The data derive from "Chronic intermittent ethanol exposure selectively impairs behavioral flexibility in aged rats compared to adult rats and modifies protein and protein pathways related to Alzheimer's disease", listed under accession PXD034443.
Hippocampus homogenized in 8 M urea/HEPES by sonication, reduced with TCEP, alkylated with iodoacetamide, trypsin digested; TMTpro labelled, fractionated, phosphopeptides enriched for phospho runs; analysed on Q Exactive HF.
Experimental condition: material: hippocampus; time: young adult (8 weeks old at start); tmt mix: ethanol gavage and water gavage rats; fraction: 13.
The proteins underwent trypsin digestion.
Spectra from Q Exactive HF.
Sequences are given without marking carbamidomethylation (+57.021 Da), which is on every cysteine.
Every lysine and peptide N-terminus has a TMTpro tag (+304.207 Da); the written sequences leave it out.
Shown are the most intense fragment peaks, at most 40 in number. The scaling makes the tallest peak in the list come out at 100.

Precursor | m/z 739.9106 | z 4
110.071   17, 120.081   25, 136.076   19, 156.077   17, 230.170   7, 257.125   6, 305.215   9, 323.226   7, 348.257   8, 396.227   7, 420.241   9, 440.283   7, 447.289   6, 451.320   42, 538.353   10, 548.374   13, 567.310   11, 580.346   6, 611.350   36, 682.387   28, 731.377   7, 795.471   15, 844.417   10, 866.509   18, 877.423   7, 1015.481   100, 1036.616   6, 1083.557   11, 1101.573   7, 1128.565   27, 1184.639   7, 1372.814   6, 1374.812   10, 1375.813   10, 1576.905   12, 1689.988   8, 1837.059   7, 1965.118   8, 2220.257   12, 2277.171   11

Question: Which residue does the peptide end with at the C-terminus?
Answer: Lysine, K.

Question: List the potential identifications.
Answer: N(+0.98)FYGGNGIVGAQVPLGAGIALACK, 99%

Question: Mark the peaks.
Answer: 120.081 [immonium F]; 136.076 [immonium Y]; 257.125 [int(GAQ)]; 305.215 [whole tag]; 396.227 [int(AQVP)]; 420.241 [b1]; 451.320 [y1]; 567.310 [b2]; 611.350 [y2]; 682.387 [y3]; 795.471 [y4]; 844.417 [b5]; 866.509 [y5]; 1015.481 [b7]; 1036.616 [y7]; 1128.565 [b8]; 1374.812 [y11]; 1375.813 [y11 M+1]

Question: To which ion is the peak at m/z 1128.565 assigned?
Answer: The identity of the m/z 1128.565 peak is b8: the first 8 residues (NFYGGNGI), charge 1+.

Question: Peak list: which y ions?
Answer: y1, y2, y3, y4, y5, y7 and y11.